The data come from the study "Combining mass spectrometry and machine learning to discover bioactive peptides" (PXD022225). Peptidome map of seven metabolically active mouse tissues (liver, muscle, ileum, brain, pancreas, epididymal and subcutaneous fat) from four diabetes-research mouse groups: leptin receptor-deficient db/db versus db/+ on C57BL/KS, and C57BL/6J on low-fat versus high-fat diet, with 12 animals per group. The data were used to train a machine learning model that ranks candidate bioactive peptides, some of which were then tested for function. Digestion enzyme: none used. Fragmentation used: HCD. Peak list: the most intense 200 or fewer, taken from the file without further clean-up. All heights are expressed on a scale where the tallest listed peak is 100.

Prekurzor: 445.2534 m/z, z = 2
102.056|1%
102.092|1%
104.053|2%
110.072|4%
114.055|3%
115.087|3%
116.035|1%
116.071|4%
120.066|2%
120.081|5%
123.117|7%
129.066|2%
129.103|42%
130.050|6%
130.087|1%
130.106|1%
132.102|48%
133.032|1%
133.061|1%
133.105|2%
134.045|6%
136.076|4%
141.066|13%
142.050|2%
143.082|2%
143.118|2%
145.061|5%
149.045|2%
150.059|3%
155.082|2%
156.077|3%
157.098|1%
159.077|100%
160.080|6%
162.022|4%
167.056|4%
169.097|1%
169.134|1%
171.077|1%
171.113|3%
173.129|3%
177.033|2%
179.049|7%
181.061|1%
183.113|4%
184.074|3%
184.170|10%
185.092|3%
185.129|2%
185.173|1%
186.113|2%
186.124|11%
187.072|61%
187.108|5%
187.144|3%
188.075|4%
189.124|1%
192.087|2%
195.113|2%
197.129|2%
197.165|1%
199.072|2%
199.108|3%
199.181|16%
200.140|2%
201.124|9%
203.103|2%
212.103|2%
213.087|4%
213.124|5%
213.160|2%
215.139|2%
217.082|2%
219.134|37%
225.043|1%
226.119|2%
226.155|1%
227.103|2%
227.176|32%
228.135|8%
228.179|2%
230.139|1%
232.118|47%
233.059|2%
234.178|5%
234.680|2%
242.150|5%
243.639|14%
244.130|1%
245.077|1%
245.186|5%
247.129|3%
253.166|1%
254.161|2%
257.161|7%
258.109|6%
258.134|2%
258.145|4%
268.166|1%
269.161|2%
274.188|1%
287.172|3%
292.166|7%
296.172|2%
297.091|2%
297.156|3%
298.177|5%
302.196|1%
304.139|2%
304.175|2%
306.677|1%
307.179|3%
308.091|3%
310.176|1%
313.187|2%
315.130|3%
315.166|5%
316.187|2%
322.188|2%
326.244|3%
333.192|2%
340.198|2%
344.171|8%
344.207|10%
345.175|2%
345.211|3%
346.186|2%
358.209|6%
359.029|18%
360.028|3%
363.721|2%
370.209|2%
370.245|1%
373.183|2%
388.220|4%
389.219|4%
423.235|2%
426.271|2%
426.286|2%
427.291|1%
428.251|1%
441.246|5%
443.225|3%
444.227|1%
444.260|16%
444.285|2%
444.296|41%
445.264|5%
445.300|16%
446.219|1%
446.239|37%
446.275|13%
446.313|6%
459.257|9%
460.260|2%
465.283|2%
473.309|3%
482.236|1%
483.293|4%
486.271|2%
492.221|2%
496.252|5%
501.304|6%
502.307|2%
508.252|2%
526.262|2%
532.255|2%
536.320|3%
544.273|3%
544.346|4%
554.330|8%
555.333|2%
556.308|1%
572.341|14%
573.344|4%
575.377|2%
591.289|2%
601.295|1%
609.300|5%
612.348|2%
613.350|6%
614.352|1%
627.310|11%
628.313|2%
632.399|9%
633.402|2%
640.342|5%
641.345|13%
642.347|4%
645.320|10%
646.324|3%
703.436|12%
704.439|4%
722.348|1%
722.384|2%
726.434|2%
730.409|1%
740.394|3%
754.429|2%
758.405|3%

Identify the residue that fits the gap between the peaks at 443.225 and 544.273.
With a residue mass of 101.048, threonine (T) matches the gap of 101.048.

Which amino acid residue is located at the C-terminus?
Leucine or isoleucine, L/I.

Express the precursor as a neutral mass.
Taking the proton mass 1.00728 off the m/z and then multiplying by 2 gives 888.492 Da.

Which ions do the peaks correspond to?
y1 = 132.10, y2 = 245.19, y5 = 575.38, y6 = 632.40, y7 = 703.44, b2 = 187.07, b3 = 258.11, b4 = 315.13, b5 = 443.23, b6 = 544.27, b7 = 645.32, b8 = 758.41, y2-H2O = 227.18, b6-H2O = 526.26, b7-H2O = 627.31, b8-H2O = 740.39, a2 = 159.08, a8 = 730.41, internal AGK = 257.16, internal GKT-H2O = 269.16, internal GKT = 287.17, internal TTI-H2O = 298.18, internal TTI = 316.19, internal AGKT = 358.21, internal GKTT = 388.22, internal KTTI = 444.29, y1 iso1 = 133.11, a2 iso1 = 160.08, b2 iso1 = 188.08, y2-H2O iso1 = 228.18, b5 iso1 = 444.23, b7-H2O iso1 = 628.31, y6 iso1 = 633.40, b7 iso1 = 646.32, y7 iso1 = 704.44

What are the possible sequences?
DAAGKTTIL
Match probability: 99%

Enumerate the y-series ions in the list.
y1, y2, y5, y6 and y7.

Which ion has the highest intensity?
m/z 159.077, ion a2, the first 2 residues (DA), charge 1+, minus CO.

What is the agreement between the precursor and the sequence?
m/z calculated: 445.2531. Resulting error: +0.7 ppm.